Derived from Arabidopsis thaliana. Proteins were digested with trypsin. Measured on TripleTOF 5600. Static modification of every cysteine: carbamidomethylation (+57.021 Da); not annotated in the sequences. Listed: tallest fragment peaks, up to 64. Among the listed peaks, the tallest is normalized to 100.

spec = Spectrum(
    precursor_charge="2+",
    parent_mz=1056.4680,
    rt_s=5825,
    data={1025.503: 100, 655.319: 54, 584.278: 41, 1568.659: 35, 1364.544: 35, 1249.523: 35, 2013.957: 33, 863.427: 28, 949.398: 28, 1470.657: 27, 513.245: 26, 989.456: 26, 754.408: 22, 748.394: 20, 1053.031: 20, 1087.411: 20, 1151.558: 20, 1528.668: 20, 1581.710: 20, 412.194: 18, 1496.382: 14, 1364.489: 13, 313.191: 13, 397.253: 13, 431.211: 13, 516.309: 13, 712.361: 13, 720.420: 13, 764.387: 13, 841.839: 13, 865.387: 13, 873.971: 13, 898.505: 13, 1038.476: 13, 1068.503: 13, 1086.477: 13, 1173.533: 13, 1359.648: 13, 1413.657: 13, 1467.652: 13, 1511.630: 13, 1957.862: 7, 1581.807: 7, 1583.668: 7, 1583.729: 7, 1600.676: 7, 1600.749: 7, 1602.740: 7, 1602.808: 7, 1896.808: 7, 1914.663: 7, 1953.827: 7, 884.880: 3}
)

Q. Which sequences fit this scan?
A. TLESLGFDGS[Phospho]PSSVAATQQH
How sure: 0.99

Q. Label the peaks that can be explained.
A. y3 at 412.194; y4 at 513.245; y5 at 584.278; y6 at 655.319; y10 at 1025.503; y12 at 1249.523; y13 at 1364.544; y14 at 1511.630; y15 at 1568.659; y17++ at 884.880; y18++ at 949.398; b4 at 431.211; b7 at 748.394; b8 at 863.427; b15 at 1528.668; y12-H3PO4 at 1151.558; y14-H3PO4 at 1413.657; y15-H3PO4 at 1470.657; y16-H3PO4 at 1583.729; b10-H3PO4 at 989.456; b12-H3PO4 at 1173.533; b14-H3PO4 at 1359.648; b16-H2O at 1581.710; b17-H3PO4 at 1602.740

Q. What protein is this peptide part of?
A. AT-hook motif nuclear-localized protein 13 (AHL13, Q940I0), residues 100 to 119 (other genes whose proteins hold it: 2).

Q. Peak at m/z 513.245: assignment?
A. The peak at m/z 513.245 comes from y4, that is, the last 4 residues (TQQH), charge 1+.

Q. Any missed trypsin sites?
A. None.

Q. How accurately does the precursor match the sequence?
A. Error +0.3 ppm vs. calculated m/z 1056.4677.